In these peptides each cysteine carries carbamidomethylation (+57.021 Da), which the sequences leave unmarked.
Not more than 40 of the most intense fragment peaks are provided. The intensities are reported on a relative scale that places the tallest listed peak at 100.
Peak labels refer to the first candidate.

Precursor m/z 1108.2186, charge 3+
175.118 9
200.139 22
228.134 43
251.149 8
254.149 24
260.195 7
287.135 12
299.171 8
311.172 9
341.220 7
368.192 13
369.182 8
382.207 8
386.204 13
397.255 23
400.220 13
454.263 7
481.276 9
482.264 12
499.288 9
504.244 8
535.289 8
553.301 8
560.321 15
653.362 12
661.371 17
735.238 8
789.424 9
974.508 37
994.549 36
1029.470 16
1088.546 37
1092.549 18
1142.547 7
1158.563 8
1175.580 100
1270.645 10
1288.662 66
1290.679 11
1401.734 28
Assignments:
- 260.195: y2
- 397.255: y3
- 560.321: y4
- 661.371: y5
- 789.424: y6
- 974.508: y9
- 1088.546: y10
- 1175.580: y11
- 1288.662: y12
- 1401.734: y13
- 386.204: b4
- 499.288: b5
- 1158.563: y11-NH3
- 1270.645: y12-H2O
- 254.149: b3-H2O
- 368.192: b4-H2O
- 369.182: b4-NH3
- 481.276: b5-H2O
- 482.264: b5-NH3
- 553.301: b6-NH3
- 653.362: b7-H2O
- 200.139: int IN-CO
- 228.134: int IN
- 251.149: int HL
- 287.135: int TAN
- 299.171: int NLA
- 341.220: int INL
- 400.220: int NLAT
Assignment: GTINLATANITVEDSCNFIISNGGAQTYHLK
Confidence: fairly confident, 90%
Alternative assignments: nothing close
Modifications: only the fixed ones
Calculated mass: 3321.6300 Da
Precursor error: +1.2 ppm
Explained intensity: 80%
Bonds covered: 12 of 30

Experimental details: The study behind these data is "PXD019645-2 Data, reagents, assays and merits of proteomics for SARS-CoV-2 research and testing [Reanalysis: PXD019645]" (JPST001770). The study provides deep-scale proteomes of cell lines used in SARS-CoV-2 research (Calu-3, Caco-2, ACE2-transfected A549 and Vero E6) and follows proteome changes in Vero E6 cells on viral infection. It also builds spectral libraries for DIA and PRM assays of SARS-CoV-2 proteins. Digestion enzyme: trypsin. Source instrument: Orbitrap Fusion Lumos.